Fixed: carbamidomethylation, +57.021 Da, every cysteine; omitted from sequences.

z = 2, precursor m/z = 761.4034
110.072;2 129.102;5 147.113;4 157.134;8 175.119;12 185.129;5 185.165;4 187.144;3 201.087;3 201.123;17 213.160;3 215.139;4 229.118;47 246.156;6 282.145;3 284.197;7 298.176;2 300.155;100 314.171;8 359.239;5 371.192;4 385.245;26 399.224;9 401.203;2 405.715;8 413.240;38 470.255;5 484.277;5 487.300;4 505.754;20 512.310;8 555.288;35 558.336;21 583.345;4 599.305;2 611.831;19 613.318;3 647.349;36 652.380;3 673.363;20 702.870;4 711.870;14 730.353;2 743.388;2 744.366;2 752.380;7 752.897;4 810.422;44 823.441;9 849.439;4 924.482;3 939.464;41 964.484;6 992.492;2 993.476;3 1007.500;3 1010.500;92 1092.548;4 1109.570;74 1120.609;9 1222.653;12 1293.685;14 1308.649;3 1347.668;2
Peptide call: VEAIVAEHDAQLAR (confidence 0.99)
Molecular formula: C65H108N20O22; Theoretical neutral mass: 1520.7947 Da; Precursor error: -1.6 ppm; Backbone bonds with an ion: 13 of 13; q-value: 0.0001; Precursor neutral mass: 1520.792 Da
What each peak is: 110.072 imm(H), 157.134 internal AI-CO, 175.119 y1, 185.129 internal AI, 185.165 internal IV-CO, 201.087 internal EA, 201.123 a2, 213.160 internal IV, 229.118 b2, 246.156 y2, 282.145 b3-H2O, 284.197 internal AIV, 300.155 b3, 314.171 internal EAI, 359.239 y3, 385.245 a4, 405.715 y7++, 413.240 b4, 487.300 y4, 505.754 y9++, 512.310 b5, 555.288 y10++, 558.336 y5, 583.345 b6, 611.831 y11++, 647.349 y12++, 673.363 y6, 702.870 y13-H2O++, 711.870 y13++, 752.897 prec-NH3++, 810.422 y7, 849.439 b8, 939.464 y8, 992.492 y9-H2O, 993.476 y9-NH3, 1010.500 y9, 1092.548 y10-NH3, 1109.570 y10, 1222.653 y11, 1293.685 y12

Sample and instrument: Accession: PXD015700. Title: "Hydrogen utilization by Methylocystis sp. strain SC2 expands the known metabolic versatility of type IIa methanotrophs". Organism(s): Methylocystis hydrogenophila. Enzyme used for proteolysis: trypsin. The measurements were made on Q Exactive.